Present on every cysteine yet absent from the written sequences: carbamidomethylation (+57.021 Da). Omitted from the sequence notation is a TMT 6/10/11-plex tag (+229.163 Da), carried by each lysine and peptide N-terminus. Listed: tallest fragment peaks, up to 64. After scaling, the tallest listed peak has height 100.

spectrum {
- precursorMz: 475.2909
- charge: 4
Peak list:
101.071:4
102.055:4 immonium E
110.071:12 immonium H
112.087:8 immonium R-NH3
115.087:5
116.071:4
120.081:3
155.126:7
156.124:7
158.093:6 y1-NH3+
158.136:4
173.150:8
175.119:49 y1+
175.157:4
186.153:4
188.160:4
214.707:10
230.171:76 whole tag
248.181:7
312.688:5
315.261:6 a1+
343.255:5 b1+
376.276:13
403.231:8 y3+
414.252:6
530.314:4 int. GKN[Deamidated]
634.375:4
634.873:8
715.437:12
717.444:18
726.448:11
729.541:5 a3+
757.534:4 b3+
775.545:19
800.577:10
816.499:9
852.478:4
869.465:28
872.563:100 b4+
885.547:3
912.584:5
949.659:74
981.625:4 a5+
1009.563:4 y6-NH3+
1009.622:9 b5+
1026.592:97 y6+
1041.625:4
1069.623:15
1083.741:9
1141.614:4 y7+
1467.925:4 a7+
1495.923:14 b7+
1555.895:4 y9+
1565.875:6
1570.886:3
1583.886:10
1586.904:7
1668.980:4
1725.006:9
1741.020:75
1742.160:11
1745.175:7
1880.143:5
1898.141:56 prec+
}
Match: IGKN[Deamidated]HKEVER
Match confidence: 99%
Calculated mass: 1897.1354 Da
Precursor mass error: -0.5 ppm
Bonds covered: 6 of 9
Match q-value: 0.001
Source protein: Tight junction protein 1 (TJP1, Q07157)
Position in protein: 562-571
Observed mass: 1897.134 Da

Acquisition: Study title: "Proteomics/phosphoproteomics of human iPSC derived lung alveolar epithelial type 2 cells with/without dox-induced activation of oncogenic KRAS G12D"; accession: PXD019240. The sample material stems from Homo sapiens. Conditions of this sample: strain: iPSC line with NKX2-1 GFP and SFTPC tdTomato reporters; material: iPSC-derived alveolar epithelial type 2 cells; genotype: doxycycline-inducible KRAS G12D in AAVS1; extract: whole proteome; tmt mix: doxycycline vs vehicle. For digestion, trypsin was used. MS/MS acquired on Q Exactive HF-X. Where isotope peaks gave a fragment's charge, it was converted to its singly charged m/z.